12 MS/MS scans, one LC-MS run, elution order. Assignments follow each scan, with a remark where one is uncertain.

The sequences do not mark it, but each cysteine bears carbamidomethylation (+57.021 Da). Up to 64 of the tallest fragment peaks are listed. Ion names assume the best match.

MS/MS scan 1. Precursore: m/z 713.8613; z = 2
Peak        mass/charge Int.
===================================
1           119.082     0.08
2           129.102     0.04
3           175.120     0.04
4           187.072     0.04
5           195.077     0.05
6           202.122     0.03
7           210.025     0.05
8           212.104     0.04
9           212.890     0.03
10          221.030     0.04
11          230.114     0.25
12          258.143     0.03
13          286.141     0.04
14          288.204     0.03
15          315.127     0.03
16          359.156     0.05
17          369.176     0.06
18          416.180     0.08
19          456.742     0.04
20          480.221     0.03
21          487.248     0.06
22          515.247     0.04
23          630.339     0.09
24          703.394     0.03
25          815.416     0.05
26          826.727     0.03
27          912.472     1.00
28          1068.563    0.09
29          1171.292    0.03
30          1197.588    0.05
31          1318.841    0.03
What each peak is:
175.120,y1
288.204,y2
630.339,y5
815.416,y7
912.472,y8
456.742,y8++
1068.563,y10
1197.588,y11
230.114,b2
359.156,b3
416.180,b4
515.247,b5
212.104,b2-H2O
202.122,a2
187.072,int. Q[Deamidated]G
286.141,int. Q[Deamidated]GV
Possible identities:
  TQQ[Deamidated]GVPGQPMNLR [0.99]
PTMs: deamidation on Q3
Precursor error: +3.2 ppm
Share of listed intensity explained: 76%
Bonds covered: 8 of 12

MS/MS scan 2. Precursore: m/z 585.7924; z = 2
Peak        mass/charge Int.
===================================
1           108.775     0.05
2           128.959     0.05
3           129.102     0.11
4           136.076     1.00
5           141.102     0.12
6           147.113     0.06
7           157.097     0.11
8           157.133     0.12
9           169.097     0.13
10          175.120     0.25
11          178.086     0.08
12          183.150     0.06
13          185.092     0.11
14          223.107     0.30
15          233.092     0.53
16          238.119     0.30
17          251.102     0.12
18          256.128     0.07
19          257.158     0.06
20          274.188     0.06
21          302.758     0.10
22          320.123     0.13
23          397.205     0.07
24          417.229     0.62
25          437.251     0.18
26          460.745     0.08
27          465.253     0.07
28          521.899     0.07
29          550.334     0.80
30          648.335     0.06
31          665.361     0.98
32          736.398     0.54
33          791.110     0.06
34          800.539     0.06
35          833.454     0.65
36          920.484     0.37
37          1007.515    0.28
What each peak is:
175.120,y1
274.188,y2
437.251,y3
550.334,y4
665.361,y5
736.398,y6
833.454,y7
417.229,y7++
920.484,y8
460.745,y8++
1007.515,y9
251.102,b2
257.158,y2-NH3
648.335,y5-NH3
233.092,b2-H2O
320.123,b3-H2O
223.107,a2
141.102,int. PA-CO
157.097,int. SP-CO
169.097,int. PA
185.092,int. SP
238.119,int. SPA-H2O
256.128,int. SPA
397.205,int. PAN[Deamidated]L
136.076,immonium Y
Possible identities:
  YSSPAN[Deamidated]LYVR [0.99]
PTMs: deamidation on N6
Precursor error: -1.2 ppm
Share of listed intensity explained: 90%
Bonds covered: 9 of 9

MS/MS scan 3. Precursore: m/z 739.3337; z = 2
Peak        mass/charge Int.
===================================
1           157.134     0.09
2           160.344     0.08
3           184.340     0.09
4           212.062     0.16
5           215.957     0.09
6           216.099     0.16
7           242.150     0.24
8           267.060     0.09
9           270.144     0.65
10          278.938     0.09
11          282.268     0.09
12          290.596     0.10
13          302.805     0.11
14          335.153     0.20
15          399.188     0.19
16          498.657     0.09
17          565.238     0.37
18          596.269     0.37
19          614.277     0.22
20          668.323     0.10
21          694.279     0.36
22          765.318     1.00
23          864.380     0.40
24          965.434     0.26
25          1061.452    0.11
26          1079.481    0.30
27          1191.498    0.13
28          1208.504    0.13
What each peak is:
335.153,y2
565.238,y4
694.279,y5
765.318,y6
864.380,y7
965.434,y8
1079.481,y9
1208.504,y10
270.144,b3
399.188,b4
614.277,b6
1061.452,y9-H2O
1191.498,y10-NH3
596.269,b6-H2O
242.150,a3
216.099,int. NT
Possible identities:
  [Formyl]-AGLENTVAETECR [0.90]
PTMs: formylation on the N-terminus
Precursor error: +0.9 ppm
Share of listed intensity explained: 81%
Bonds covered: 8 of 12

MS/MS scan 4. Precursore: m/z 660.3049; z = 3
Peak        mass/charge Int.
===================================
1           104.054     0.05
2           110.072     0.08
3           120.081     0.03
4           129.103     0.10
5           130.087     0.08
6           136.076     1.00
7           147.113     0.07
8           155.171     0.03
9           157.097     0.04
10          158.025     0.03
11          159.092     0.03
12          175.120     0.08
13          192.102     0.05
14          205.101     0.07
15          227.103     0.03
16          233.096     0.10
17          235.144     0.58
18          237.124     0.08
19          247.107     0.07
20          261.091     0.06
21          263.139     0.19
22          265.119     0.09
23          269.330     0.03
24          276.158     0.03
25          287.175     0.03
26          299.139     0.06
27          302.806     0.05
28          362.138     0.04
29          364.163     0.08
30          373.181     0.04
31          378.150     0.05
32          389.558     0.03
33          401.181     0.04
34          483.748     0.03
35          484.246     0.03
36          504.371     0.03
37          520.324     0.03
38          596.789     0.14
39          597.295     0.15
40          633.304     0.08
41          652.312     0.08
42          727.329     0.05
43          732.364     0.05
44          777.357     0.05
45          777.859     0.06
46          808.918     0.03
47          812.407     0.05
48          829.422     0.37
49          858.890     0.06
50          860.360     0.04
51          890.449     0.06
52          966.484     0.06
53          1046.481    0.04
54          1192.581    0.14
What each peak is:
147.113,y1
276.158,y2
633.304,y5
732.364,y6
829.422,y7
966.484,y8
483.748,y8++
1192.581,y10
596.789,y10++
777.357,y13++
858.890,y14++
263.139,b2
129.103,y1-H2O
130.087,y1-NH3
812.407,y7-NH3
652.312,y11-H2O++
235.144,a2
157.097,int. VG
205.101,int. TM-CO
227.103,int. EP
233.096,int. TM
237.124,int. YT-CO
247.107,int. YT-H2O
261.091,int. ME
265.119,int. YT
362.138,int. TME
364.163,int. PEH
104.054,immonium M
110.072,immonium H
136.076,immonium Y
159.092,immonium W
484.246,y8++ iso1
597.295,y10++ iso1
777.859,y13++ iso1
Possible identities:
  VYYTMEPEHPVGNWQ[Deamidated]K [0.90]
  VYYTMEPEHPVGN[Deamidated]WQK [0.10]
The fragments leave the site open.
PTMs: deamidation on Q15
Precursor error: -0.1 ppm
Share of listed intensity explained: 84%
Bonds covered: 9 of 15

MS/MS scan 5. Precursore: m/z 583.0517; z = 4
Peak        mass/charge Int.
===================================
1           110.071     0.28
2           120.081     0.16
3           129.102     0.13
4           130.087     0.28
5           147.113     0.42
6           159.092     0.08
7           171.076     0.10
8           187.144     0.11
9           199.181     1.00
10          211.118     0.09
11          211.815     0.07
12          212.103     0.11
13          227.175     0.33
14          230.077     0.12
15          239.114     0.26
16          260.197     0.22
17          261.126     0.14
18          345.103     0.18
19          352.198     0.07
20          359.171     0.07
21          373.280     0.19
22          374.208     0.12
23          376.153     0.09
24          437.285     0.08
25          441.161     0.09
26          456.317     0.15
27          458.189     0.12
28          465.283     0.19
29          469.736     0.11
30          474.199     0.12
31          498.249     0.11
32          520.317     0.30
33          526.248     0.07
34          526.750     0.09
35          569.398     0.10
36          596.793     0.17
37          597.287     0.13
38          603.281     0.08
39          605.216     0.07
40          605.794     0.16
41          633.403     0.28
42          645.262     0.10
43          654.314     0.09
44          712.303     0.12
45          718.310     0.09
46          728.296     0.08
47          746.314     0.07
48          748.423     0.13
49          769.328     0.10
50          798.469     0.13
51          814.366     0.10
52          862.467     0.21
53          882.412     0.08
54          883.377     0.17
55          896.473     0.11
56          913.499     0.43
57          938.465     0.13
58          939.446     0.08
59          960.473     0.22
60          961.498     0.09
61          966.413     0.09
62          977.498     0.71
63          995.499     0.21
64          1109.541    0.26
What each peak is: nothing assigned
Possible identities: unknown

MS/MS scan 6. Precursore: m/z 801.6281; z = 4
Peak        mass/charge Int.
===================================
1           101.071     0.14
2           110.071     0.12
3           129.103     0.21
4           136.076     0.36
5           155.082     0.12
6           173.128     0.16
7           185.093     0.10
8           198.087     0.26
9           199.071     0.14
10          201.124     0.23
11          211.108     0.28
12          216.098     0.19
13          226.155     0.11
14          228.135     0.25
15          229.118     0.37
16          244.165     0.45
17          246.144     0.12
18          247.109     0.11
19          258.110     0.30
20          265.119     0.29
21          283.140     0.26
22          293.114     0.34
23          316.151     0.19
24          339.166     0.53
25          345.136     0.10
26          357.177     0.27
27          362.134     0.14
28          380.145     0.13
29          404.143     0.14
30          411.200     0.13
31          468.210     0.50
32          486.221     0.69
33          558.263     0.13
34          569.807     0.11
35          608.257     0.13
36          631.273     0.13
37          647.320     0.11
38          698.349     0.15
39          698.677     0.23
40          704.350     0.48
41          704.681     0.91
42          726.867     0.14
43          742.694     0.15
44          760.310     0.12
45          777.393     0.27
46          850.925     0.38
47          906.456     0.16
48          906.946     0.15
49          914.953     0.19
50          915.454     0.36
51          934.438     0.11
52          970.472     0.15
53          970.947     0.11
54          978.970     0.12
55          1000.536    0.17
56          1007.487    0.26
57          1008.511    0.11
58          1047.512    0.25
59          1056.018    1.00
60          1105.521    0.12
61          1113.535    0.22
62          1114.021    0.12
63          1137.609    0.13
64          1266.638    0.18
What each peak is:
244.165,y2
1000.536,y9
1137.609,y10
1266.638,y11
726.867,y12++
777.393,y13++
850.925,y14++
914.953,y15++
978.970,y16++
1007.487,y17++
1056.018,y18++
704.350,y18+++
1113.535,y19++
742.694,y19+++
229.118,b2
357.177,b3
486.221,b4
129.103,y1-H2O
226.155,y2-H2O
970.472,y16-NH3++
1047.512,y18-NH3++
211.108,b2-H2O
339.166,b3-H2O
468.210,b4-H2O
631.273,b5-H2O
760.310,b6-H2O
201.124,a2
155.082,int. PG
198.087,int. SQ-H2O
216.098,int. SQ
228.135,int. NL
258.110,int. QE
265.119,int. EY-CO
283.140,int. PGQ
293.114,int. EY
316.151,int. SID
362.134,int. YES-H2O
380.145,int. YES
411.200,int. PGQQ
101.071,immonium Q
110.071,immonium H
136.076,immonium Y
704.681,y18+++ iso1
915.454,y15++ iso1
Possible identities:
  [Formyl]-LSQEYESIDPGQQFTWEHSNLEANKPK [0.85]
PTMs: formylation on the N-terminus
Precursor error: -0.3 ppm
Share of listed intensity explained: 83%
Bonds covered: 15 of 26

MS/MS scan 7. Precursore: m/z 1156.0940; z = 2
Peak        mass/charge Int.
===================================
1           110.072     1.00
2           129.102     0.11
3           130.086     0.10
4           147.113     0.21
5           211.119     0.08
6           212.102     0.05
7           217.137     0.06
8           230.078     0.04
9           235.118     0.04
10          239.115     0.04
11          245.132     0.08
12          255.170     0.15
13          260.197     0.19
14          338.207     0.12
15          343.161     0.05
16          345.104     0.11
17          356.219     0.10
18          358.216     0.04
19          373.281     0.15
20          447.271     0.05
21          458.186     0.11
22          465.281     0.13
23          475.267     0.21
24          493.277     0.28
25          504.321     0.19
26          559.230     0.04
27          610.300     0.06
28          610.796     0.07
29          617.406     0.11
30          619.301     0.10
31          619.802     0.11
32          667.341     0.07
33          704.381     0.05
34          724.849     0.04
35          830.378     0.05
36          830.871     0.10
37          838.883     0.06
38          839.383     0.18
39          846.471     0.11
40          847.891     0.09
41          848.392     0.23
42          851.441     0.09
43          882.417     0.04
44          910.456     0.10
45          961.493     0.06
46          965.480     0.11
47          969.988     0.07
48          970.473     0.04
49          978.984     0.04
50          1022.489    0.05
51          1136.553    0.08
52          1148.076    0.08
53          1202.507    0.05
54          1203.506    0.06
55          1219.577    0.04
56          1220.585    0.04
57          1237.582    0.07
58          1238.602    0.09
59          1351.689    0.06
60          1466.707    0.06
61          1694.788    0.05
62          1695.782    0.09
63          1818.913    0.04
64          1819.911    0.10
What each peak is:
147.113,y1
260.197,y2
373.281,y3
504.321,y4
617.406,y5
846.471,y7
961.493,y8
1818.913,y16
255.170,b2
356.219,b3
493.277,b4
704.381,b6
851.441,b7
965.480,b8
1022.489,b9
1136.553,b10
1237.582,b11
619.301,b11++
1694.788,b15
847.891,b15++
129.102,y1-H2O
130.086,y1-NH3
338.207,b3-H2O
475.267,b4-H2O
1219.577,b11-H2O
1220.585,b11-NH3
610.300,b11-H2O++
610.796,b11-NH3++
667.341,b12-NH3++
724.849,b13-NH3++
838.883,b15-H2O++
839.383,b15-NH3++
465.281,a4
211.119,int. TH-CO
212.102,int. PN
217.137,int. IM-CO
230.078,int. DN
235.118,int. HP
239.115,int. TH
245.132,int. IM
343.161,int. LDN
345.104,int. DND
358.216,int. IML
458.186,int. LDND
110.072,immonium H
619.802,b11++ iso1
1695.782,b15 iso1
Possible identities:
  [Formyl]-IITHPNFNGNTLDNDIMLIK [0.75]

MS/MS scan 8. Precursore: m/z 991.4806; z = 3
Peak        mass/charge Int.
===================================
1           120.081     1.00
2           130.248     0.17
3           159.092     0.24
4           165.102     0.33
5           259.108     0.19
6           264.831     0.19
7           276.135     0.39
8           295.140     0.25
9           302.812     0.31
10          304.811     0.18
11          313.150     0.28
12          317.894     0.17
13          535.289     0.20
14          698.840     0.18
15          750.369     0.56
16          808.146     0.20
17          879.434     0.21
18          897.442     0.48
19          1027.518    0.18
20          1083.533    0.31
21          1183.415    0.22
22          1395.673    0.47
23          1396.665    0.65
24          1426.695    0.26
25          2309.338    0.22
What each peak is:
535.289,y5
750.369,y7
897.442,y8
1083.533,y9
1395.673,y12
276.135,b2
879.434,y8-H2O
259.108,b2-NH3
295.140,int. QPS-H2O
313.150,int. QPS
120.081,immonium F
159.092,immonium W
1396.665,y12 iso1
Possible identities:
  FQPSLGACVVELEFPSQWFSQSATTR [0.60]

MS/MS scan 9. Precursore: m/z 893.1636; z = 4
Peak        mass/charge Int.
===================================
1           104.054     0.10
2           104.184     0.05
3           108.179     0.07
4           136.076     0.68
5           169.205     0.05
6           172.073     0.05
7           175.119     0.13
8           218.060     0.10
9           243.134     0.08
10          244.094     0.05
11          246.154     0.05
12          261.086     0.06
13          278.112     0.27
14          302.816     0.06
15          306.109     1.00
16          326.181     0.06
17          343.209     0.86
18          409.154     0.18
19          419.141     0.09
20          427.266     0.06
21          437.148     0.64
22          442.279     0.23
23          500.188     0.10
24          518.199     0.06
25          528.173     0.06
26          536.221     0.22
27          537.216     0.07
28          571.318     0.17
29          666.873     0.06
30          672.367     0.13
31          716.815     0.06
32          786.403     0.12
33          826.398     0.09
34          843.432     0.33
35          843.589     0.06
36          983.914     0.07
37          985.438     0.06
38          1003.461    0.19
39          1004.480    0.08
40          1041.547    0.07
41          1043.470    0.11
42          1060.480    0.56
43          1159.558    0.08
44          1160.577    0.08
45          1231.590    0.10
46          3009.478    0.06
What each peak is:
175.119,y1
246.154,y2
343.209,y3
442.279,y4
571.318,y5
672.367,y6
786.403,y7
843.432,y8
1003.461,y9
1060.480,y10
1159.558,y11
306.109,b2
437.148,b3
536.221,b4
326.181,y3-NH3
826.398,y8-NH3
985.438,y9-H2O
1043.470,y10-NH3
419.141,b3-H2O
518.199,b4-H2O
983.914,b16-H2O++
278.112,a2
409.154,a3
172.073,int. GN
218.060,int. GC
243.134,int. LE
244.094,int. DQ
104.054,immonium M
136.076,immonium Y
Possible identities:
  [Formyl]-NYMVQTEDQYSFIHEALLEAVGCGNTEVPAR [0.40]

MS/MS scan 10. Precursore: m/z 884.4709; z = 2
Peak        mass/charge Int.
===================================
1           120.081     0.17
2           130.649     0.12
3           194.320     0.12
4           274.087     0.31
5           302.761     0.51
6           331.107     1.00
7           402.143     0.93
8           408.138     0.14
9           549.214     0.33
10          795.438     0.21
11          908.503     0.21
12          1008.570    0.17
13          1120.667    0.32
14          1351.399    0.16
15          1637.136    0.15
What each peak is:
795.438,y6
908.503,y7
1120.667,y9
274.087,b3
331.107,b4
402.143,b5
549.214,b6
408.138,int. YDE
120.081,immonium F
Possible identities:
  [Formyl]-GMGGAFVLVLYDEIKK [0.40]

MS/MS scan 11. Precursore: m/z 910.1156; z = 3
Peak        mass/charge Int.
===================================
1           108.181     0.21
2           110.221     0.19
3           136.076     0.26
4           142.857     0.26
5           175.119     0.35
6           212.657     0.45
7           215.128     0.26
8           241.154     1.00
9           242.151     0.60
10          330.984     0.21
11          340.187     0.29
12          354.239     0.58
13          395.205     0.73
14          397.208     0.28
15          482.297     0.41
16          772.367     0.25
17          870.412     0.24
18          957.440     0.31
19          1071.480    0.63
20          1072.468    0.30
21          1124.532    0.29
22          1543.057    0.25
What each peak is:
175.119,y1
395.205,y3
772.367,y6
957.440,y8
1071.480,y9
241.154,b2
354.239,b3
482.297,b4
242.151,int. LQ
340.187,int. PLE
397.208,int. PLEG
136.076,immonium Y
Possible identities:
  [Formyl]-VILQPLEGIMGSDYINANYVDGYR [0.40]

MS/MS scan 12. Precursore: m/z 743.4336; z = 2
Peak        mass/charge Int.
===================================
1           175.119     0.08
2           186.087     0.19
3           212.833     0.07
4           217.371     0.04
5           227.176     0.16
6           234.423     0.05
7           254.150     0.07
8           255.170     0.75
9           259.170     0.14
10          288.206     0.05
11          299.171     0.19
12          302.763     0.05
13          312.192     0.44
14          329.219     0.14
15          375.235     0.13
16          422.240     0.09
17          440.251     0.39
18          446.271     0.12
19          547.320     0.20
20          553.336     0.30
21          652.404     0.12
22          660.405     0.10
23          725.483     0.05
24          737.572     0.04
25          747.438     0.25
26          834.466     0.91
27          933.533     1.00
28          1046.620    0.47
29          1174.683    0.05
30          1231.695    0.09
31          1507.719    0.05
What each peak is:
175.119,y1
288.206,y2
375.235,y3
446.271,y4
547.320,y5
660.405,y6
747.438,y7
834.466,y8
933.533,y9
1046.620,y10
1174.683,y11
1231.695,y12
255.170,b2
312.192,b3
440.251,b4
553.336,b5
652.404,b6
422.240,b4-H2O
227.176,a2
186.087,int. GQ
299.171,int. IGQ
Possible identities:
  [Formyl]-LIGQIVSSITASLR [0.85]
PTMs: formylation on the N-terminus
Precursor error: -2.4 ppm
Share of listed intensity explained: 90%
Bonds covered: 12 of 13

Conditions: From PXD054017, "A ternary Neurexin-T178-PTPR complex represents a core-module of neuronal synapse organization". Organisms in this study: Mus musculus and Rattus norvegicus. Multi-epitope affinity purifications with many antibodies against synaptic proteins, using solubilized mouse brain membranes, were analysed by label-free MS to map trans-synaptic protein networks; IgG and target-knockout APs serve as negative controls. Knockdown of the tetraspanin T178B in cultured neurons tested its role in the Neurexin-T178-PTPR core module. Recorded for this sample: genotype: T178B knockdown (shRNA); treatment: affinity purification with anti-PTPRS; method: Q Exactive HF-X, HCD top25. Cleavage enzyme: trypsin.